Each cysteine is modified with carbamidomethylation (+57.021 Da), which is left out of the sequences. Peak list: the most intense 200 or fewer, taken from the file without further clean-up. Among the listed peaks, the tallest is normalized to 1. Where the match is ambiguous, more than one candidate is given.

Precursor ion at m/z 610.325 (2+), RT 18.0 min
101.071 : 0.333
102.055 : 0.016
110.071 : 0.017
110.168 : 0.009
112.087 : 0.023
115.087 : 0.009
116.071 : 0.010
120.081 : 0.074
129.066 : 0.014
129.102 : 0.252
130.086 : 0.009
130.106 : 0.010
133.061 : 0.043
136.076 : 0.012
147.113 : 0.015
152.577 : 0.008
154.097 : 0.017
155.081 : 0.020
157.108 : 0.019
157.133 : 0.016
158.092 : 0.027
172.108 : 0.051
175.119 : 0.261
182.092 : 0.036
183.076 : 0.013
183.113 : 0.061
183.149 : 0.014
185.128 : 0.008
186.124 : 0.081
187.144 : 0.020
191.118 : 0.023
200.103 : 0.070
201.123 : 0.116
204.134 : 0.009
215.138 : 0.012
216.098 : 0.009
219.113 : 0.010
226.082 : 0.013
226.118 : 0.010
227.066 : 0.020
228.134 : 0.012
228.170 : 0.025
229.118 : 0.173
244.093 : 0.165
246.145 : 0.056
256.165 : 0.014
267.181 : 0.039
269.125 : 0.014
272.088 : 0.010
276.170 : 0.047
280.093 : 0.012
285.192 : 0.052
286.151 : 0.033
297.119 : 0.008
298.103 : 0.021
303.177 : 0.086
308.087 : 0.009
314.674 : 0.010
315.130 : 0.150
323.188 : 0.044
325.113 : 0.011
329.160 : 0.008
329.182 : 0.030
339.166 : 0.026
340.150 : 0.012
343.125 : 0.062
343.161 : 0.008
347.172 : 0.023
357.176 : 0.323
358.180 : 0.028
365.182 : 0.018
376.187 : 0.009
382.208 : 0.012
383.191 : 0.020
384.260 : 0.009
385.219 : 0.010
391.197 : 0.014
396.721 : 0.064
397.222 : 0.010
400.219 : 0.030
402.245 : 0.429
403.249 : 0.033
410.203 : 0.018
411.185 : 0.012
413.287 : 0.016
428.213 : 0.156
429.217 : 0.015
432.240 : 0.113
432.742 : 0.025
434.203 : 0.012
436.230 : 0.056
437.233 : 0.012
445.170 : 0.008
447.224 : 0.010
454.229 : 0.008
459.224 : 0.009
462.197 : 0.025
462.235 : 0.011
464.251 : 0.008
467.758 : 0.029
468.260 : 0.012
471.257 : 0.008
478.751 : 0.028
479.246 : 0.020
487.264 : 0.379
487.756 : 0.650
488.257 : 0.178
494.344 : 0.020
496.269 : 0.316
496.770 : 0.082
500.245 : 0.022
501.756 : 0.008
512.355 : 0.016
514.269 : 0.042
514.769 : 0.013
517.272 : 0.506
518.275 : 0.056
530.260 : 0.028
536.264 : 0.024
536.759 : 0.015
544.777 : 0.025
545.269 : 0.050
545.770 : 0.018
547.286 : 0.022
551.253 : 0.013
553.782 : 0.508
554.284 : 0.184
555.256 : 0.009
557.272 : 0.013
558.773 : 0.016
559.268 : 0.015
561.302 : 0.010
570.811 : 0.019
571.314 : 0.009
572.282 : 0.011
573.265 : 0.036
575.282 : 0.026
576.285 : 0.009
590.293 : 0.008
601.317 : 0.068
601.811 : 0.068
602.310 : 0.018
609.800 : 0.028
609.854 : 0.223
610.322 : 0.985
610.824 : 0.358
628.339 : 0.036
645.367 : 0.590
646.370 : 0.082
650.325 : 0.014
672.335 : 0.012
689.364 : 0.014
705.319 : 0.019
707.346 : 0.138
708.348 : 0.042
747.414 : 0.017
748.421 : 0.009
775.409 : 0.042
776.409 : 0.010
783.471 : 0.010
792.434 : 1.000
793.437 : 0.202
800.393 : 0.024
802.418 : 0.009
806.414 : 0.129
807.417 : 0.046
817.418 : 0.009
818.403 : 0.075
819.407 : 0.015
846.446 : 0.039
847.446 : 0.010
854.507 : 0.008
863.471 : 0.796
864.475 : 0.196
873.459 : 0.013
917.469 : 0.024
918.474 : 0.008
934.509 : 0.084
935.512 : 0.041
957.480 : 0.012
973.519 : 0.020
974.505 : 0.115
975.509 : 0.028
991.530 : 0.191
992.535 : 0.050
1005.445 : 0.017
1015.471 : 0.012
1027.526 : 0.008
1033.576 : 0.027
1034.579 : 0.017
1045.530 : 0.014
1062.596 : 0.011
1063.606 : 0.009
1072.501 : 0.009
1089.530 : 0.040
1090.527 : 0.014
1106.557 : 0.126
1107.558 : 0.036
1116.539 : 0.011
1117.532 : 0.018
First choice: LDQAFKDVQR (confidence 99%)
Modified residues: none | Elemental formula: C53H86N16O17 | Explained intensity: 81% | Backbone bonds with an ion: 9 of 9 | Neutral mass: 1218.635 Da | Order taken from the database: none
Annotation: Q immonium (101.07), R-NH3 immonium (112.09), F immonium (120.08), y1-H2O (157.11), y1-NH3 (158.09), internal QA-CO (172.11), y1 (175.12), internal AF-CO (191.12), internal QA (200.10), a2 (201.12), internal DQ-CO (216.10), internal AF (219.11), internal VQ (228.13), b2 (229.12), internal DQ (244.09), internal FK (276.17), y2-NH3 (286.15), y2 (303.18), y5-NH3²⁺ (314.67), internal DQA (315.13), y5²⁺ (323.19), a3 (329.18), b3-H2O (339.17), b3-NH3 (340.15), internal DVQ (343.16), internal QAF (347.17), b3 (357.18), b3 isotope (358.18), y3-NH3 (385.22), internal FKD (391.20), y6²⁺ (396.72), y6²⁺ isotope (397.22), a4 (400.22), y3 (402.25), y3 isotope (403.25), b4-H2O (410.20), b4-NH3 (411.19), b4 (428.21), b4 isotope (429.22), y7²⁺ (432.24), y7²⁺ isotope (432.74), internal DQAF (462.20), internal AFKD (462.24), internal KDVQ (471.26), y8-H2O²⁺ (487.26), y8-NH3²⁺ (487.76), y8-NH3²⁺ isotope (488.26), y8²⁺ (496.27), y8²⁺ isotope (496.77), y4-NH3 (500.25), b9-H2O²⁺ (514.27), b9-H2O²⁺ isotope (514.77), y4 (517.27), y4 isotope (518.28), y9-H2O²⁺ (544.78), y9-NH3²⁺ (545.27), y9-NH3²⁺ isotope (545.77), a5 (547.29), y9²⁺ (553.78), y9²⁺ isotope (554.28), b5-H2O (557.27), b5 (575.28), b5 isotope (576.29), prec-H2O²⁺ (601.32), prec-NH3²⁺ (601.81), prec-NH3²⁺ isotope (602.31), prec²⁺ (610.32), prec²⁺ isotope (610.82), y5-NH3 (628.34), y5 (645.37), y5 isotope (646.37), y6-NH3 (775.41), y6-NH3 isotope (776.41), y6 (792.43), y6 isotope (793.44), b7-H2O (800.39), b7 (818.40), b7 isotope (819.41), y7-NH3 (846.45), y7-NH3 isotope (847.45), y7 (863.47), y7 isotope (864.48), b8 (917.47), b8 isotope (918.47), y8-H2O (973.52), y8-NH3 (974.51), y8-NH3 isotope (975.51), y8 (991.53), y8 isotope (992.54), b9-H2O (1027.53), b9 (1045.53), y9-NH3 (1089.53), y9-NH3 isotope (1090.53), y9 (1106.56), y9 isotope (1107.56)

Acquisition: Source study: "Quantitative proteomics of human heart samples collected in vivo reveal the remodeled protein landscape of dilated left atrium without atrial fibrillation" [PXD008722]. The sample originates from Homo sapiens. Experimental condition: material: right atrium biopsy; clinical group: mitral valve regurgitation; fraction: 5. Digestion protease: trypsin. Note that the data were acquired on Q Exactive with HCD fragmentation.